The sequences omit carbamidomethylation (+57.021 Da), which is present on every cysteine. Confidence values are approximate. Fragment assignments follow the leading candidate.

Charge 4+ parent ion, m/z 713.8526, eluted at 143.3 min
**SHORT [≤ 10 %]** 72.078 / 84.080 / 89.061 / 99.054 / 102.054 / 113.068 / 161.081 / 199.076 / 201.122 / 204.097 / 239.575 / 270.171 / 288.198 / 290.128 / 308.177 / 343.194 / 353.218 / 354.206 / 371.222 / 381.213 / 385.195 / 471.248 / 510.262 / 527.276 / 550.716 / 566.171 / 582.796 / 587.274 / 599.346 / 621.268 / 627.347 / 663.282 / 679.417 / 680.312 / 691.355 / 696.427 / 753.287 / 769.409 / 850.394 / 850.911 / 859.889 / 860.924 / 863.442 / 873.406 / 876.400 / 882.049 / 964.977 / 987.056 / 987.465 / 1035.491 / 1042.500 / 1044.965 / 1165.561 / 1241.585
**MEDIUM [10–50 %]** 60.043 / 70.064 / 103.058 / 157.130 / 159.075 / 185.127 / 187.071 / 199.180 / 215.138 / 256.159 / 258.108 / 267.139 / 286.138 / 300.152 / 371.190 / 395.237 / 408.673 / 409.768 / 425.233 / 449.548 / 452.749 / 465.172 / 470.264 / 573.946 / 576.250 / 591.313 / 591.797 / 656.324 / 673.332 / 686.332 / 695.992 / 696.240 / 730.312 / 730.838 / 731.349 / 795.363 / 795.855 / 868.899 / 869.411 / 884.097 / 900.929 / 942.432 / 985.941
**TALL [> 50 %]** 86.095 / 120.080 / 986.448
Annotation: 60.043 [imm. S], 70.064 [imm. P], 72.078 [imm. V], 86.095 [imm. L/I], 102.054 [imm. E], 120.080 [imm. F], 159.075 [a2+], 185.127 [AL internal], 187.071 [b2+], 201.122 [IS internal], 215.138 [TI internal], 258.108 [b3+], 286.138 [VGE internal], 300.152 [GEL internal], 343.194 [a4+], 371.190 [b4+], 395.237 [y6++], 452.749 [y7++], 470.264 [b5+], 510.262 [y8++], 527.276 [b6+], 582.796 [y9-H2O++], 591.797 [y9++], 656.324 [b7+], 673.332 [y10++], 730.838 [y11++], 769.409 [b8+], 795.363 [y12++], 859.889 [y13-H2O++], 868.899 [y13++], 942.432 [y14++], 985.941 [y15++], 986.448 [y15++ 13C], 1042.500 [y16++], 1165.561 [y9-NH3+], 1241.585 [y20++]
Rank 1: GEALVGELISFFEDYYDDFTIRPR
Confidence in the match: very strong
Modified residues: none
Formula: C132H190N30O41
Calculated mass: 2851.3705 Da
Share of listed intensity explained: 55%
Cleavages seen: 17 of 23
Taxon: Haloferax mediterranei
Neutral mass: 2851.381 Da

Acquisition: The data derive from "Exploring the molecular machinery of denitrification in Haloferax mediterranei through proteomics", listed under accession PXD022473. Sampled organism(s): Haloferax mediterranei ATCC 33500. Sample conditions: strain: R-4 (ATCC 33500); material: membrane fraction (detergent micelles); genotype: wild type; treatment: anaerobic with 50 mM nitrate (denitrifying); time: 6 days anaerobic incubation; medium: 20% salt water with 0.5% yeast extract; extract: Triton X-100 solubilised membrane proteins; method: reversed-phase peptide LC, positive ESI QTOF, Auto MS/MS. Digested with trypsin. Method used for fragmentation: CID.